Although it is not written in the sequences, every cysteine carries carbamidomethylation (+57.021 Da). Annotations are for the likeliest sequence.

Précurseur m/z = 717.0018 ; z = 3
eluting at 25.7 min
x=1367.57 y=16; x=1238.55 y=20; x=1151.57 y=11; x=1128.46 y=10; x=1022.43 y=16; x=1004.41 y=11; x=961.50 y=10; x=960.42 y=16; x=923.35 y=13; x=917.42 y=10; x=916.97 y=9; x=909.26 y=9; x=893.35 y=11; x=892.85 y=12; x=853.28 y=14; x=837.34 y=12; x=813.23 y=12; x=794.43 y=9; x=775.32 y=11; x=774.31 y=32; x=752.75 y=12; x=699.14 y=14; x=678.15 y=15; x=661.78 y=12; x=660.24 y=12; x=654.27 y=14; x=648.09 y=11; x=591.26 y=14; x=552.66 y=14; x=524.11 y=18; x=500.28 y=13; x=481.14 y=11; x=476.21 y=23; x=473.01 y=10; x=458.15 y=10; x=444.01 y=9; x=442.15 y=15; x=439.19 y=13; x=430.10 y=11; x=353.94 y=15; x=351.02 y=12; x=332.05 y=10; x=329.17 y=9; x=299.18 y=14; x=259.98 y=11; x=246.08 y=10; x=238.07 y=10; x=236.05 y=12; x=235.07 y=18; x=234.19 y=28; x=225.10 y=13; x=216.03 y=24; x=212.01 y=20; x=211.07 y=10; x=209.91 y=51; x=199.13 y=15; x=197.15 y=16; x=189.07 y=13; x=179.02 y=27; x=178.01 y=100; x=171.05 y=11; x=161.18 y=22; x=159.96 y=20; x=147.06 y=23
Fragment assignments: y1 (147.06), b2-H2O (212.01), y2 (234.19), b3-H2O (299.18), y3-H2O (329.17), y4 (476.21), y5 (591.26), y6-H2O (660.24), y6 (678.15), b7 (774.31), b15++ (837.34), b16-H2O++ (892.85), y8 (893.35), y16++ (916.97), y17++ (960.42), y9-H2O (1004.41), y9 (1022.43), y10 (1151.57), y11 or b11-H2O (1238.55)
Sequence: KTSQLTDHSEETNSDELSK
Assignment confidence: 99%
Elemental formula: C86H141N25O39 | Theoretical neutral mass: 2147.9818 Da | Order not fixed by the main ion series: K1-T2, Q4-D7, H8-S9, T12-N13, E16-L17

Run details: Enzyme used for proteolysis: trypsin. The peptide ions were fragmented by HCD. Low-resolution MS/MS; allow 0.5 m/z on fragment masses.